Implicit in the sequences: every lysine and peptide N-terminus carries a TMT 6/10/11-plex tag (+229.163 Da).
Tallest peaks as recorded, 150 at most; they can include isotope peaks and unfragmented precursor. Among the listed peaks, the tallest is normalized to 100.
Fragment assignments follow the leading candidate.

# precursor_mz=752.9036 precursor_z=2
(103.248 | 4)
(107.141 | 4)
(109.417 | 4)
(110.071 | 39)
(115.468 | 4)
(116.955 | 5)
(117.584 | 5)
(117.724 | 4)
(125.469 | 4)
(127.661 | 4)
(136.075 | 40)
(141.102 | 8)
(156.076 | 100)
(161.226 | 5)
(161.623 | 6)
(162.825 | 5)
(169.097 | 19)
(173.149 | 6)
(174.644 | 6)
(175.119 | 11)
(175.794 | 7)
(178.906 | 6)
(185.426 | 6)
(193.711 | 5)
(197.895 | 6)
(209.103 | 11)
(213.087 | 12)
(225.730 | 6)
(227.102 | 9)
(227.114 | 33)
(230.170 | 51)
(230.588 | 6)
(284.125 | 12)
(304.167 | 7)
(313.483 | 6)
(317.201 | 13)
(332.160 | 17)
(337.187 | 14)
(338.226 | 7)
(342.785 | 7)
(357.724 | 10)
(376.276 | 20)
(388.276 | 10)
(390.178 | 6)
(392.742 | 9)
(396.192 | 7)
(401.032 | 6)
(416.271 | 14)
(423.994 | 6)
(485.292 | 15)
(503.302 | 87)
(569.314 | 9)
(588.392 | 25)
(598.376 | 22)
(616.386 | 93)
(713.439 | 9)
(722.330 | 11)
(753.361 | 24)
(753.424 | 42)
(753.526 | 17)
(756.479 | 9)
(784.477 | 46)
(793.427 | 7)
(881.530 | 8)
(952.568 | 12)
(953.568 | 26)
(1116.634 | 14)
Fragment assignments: 156.08 y1+ +H, 227.11 y2+ +A, 390.18 y3+ +Y, 317.20 b1+ +S, 416.27 b2+ +V, 503.30 b3+ +S, 616.39 b4+ +I, 713.44 b5+ +P, 784.48 b6+ +A, 881.53 b7+ +P, 952.57 b8+ +A, 209.10 y2-H2O+, 485.29 b3-H2O+, 598.38 b4-H2O+, 388.28 a2+, 588.39 a4+, 756.48 a6+, 141.10 internal-PA-CO, 169.10 internal-PA, 332.16 internal-PAY, 337.19 internal-PAPA, 110.07 Imm-H, 136.08 Imm-Y, 230.17 whole tag
Best candidate: SVSIPAPAYYAH
Confidence: confident
Calculated monoisotopic mass: 1503.7925 Da
Neutral mass: 1503.793 Da
Termini: one end was not made by the enzyme
Order not fixed by the main ion series: none

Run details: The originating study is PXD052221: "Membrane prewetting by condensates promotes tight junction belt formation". Material from Canis lupus familiaris was analysed. Sample details: strain: MDCK-II. Proteins were proteolysed with trypsin. Recorded on Orbitrap Fusion Lumos.